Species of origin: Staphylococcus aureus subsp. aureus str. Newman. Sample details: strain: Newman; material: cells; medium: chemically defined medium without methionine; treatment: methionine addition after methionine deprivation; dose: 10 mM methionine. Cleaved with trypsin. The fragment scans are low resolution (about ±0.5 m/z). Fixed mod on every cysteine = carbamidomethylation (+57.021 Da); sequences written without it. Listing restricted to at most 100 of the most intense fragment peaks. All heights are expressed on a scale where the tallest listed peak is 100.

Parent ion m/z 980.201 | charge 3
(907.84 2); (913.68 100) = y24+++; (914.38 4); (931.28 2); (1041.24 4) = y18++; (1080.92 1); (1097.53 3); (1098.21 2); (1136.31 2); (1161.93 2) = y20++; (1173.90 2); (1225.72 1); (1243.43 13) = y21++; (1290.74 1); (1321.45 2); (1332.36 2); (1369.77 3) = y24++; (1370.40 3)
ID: SLPGVYQISLNLLESELK[Label:13C(6)15N(2)]EAYDLGIR[Label:13C(6)15N(4)]
Estimated confidence: 0.60
Measured neutral mass: 2937.581 Da